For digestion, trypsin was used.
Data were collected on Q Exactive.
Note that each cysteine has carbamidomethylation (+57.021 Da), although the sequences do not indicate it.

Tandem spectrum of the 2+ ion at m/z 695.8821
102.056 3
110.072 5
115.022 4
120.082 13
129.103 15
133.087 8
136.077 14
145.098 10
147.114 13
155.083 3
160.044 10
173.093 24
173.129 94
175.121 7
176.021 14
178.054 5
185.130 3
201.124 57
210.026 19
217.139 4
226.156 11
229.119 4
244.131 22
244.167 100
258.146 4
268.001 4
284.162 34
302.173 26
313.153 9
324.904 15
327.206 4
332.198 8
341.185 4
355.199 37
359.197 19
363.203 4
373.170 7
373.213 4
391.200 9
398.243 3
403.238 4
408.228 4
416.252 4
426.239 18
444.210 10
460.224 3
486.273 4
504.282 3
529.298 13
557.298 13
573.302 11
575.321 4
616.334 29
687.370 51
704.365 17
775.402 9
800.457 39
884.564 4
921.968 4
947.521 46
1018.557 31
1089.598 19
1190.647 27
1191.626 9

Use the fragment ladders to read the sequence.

The precursor ion at m/z 695.8821 carries charge 2+, so its neutral mass is 1389.750 Da.

y fragments, read from the C-terminus, starting with one water and one proton (19.018):
y1 147.114: +128.096 = K
y2 244.167: +97.053 = P
y3 359.197: +115.030 = D
y5 529.298: +170.101 = a gap consistent with A + V, or G + L/I
y6 616.334: +87.036 = S
y7 687.370: +71.036 = A
y8 800.457: +113.087 = L/I
y9 947.521: +147.064 = F
y10 1018.557: +71.036 = A
y11 1089.598: +71.041 = A
y12 1190.647: +101.049 = T
From the last y ion up to MH+: 200.11 = a gap consistent with L/I + S, or T + V

Start at 1.007 (a proton) and follow the b series from the N-terminus:
b2 201.124: +200.117 = a gap consistent with L/I + S, or T + V
b3 302.173: +101.049 = T
b4 373.213: +71.040 = A

Partial sequence: [200.117]TAAFLAS[170.101]DPK. Mass does not tell L from I, so L stands for either.

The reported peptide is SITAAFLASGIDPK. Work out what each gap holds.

200.117 Da is SI, whose residues add up to 200.116.
170.101 Da is GI, whose residues add up to 170.106.
Total: 1389.750 Da calculated, 1389.750 Da from the precursor.

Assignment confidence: confident
Annotated peaks:
120.08  immonium F
129.10  y1-H2O
145.10  int. TA-CO
147.11  y1
155.08  int. TA-H2O
173.09  int. TA
173.13  a2
185.13  int. LA
201.12  b2
226.16  y2-H2O
229.12  int. ID
244.13  int. TAA
244.17  y2
258.15  int. SGI
284.16  b3-H2O
302.17  b3
332.20  int. AFL
341.19  y3-H2O
355.20  b4-H2O
359.20  y3
373.21  b4
391.20  int. TAAF
403.24  int. AAFL
426.24  b5-H2O
529.30  y5
573.30  b6-H2O
616.33  y6
687.37  y7
800.46  y8
947.52  y9
1018.56  y10
1089.60  y11
1190.65  y12